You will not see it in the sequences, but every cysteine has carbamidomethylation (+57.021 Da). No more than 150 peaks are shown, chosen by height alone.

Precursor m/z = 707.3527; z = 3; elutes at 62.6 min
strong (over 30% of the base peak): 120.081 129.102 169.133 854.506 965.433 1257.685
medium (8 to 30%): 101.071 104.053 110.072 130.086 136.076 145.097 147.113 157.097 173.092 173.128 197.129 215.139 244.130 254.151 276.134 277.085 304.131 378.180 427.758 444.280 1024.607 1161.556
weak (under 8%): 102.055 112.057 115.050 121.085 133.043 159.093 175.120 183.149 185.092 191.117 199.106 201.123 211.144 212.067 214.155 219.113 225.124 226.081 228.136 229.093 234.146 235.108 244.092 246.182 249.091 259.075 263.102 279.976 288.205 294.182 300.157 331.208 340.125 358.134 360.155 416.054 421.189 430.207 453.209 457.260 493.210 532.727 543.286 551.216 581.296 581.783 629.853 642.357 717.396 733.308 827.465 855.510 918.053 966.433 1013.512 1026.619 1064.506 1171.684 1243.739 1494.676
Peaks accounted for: 147.113 y1; 378.180 y3; 493.210 y4; 965.433 y10; 1064.506 y11; 1161.556 y12; 244.092 b2; 358.134 b3; 733.308 b6; 129.102 y1-H2O; 130.086 y1-NH3; 201.123 y2-NH3; 226.081 b2-H2O; 340.125 b3-H2O; 453.209 b4-H2O; 102.055 a1; 254.151 int PVG; 120.081 immonium F; 133.043 immonium C(cam); 121.085 immonium F isotope; 966.433 y10 isotope
Suggested sequence: ENNLDFILPVGGGSTIDCAK
ID confidence: 90%
Mods: only the fixed ones; Mass error: +5.0 ppm; Cleavages seen: 9 of 19; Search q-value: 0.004; Source protein: Iron-containing alcohol dehydrogenase (TPE_1963, S5ZP92); Position in protein: 90-109

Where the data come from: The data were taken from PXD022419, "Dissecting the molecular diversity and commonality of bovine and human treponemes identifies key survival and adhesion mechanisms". Sample details: organism: Treponema pedis; material: cell pellet. Digested with trypsin. The mass spectrometer used for acquisition was Q Exactive.